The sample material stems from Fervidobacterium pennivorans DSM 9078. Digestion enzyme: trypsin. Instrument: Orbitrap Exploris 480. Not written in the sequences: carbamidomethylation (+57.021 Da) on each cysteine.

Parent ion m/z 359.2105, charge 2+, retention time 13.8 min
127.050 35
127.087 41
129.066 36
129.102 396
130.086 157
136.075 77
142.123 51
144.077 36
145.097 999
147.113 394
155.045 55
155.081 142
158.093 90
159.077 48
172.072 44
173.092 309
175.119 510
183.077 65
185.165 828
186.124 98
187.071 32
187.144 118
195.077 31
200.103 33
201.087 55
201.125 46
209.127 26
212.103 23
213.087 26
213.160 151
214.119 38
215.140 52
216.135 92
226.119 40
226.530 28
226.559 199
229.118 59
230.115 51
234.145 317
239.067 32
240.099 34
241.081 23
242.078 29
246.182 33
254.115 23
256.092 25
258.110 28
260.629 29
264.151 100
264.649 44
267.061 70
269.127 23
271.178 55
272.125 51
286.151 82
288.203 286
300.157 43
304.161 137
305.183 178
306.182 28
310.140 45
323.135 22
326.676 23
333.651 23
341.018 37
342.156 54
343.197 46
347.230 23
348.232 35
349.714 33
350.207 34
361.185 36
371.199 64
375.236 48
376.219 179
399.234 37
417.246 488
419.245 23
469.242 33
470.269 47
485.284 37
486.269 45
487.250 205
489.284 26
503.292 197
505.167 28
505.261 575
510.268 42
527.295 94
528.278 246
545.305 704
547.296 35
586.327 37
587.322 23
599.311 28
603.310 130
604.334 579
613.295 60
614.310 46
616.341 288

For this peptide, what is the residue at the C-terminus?
That is lysine (K).

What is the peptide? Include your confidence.
LVEAASK, probability 99%

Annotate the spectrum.
185.165 -> a2, 604.334 -> y6, 505.261 -> y5, 129.102 -> y1-H2O, 147.113 -> y1, 234.145 -> y2, 487.250 -> y5-H2O, 376.219 -> y4, 305.183 -> y3, 130.086 -> y1-NH3, 213.160 -> b2, 216.135 -> y2-H2O, 272.125 -> EAA internal, 230.115 -> AAS internal, 300.157 -> VEA internal, 350.207 -> precursor-H2O++, 212.103 -> AAS-H2O internal, 254.115 -> EAA-H2O internal

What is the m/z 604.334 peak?
mz=604.334; ion=y6; description=the last 6 residues (VEAASK), charge 1+